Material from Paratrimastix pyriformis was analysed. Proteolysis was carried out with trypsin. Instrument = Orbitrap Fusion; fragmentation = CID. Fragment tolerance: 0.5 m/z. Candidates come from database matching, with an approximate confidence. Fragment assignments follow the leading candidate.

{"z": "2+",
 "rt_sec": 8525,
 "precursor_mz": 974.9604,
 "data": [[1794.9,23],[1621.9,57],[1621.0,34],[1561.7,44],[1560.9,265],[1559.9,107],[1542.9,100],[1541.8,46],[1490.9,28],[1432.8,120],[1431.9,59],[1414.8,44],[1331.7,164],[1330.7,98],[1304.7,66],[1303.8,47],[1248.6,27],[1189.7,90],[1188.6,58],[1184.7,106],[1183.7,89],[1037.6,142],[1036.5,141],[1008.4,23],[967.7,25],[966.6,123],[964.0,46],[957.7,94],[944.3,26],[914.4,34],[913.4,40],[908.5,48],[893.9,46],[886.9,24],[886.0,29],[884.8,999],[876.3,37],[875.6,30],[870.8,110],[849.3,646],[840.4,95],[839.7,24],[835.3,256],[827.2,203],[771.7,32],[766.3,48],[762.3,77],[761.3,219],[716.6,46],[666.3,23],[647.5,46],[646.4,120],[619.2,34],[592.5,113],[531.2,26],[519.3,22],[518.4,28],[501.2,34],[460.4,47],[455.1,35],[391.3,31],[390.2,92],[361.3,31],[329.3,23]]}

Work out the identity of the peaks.
884.8	b13 2+
849.3	b12 2+
761.3	b5
1036.5	b7
646.4	b4
1559.9	b11
1542.9	b11-NH3
1330.7	b9
390.2	y3
1183.7	b8
762.3	b5 isotope
1431.9	b10
1188.6	y9
908.5	b6
766.3	y6
460.4	b2
647.5	b4 isotope
1541.8	b11-H2O
1414.8	b10-NH3
913.4	y7
619.2	y5
501.2	y4-NH3
361.3	b1
391.3	y3 isotope
518.4	y4
531.2	b3

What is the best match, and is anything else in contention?
(tmt)-MVADDFQFFTQHAY (very high, 99%)

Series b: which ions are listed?
b1, b2, b3, b4, b5, b6, b7, b8, b9, b10, b11, b12 and b13.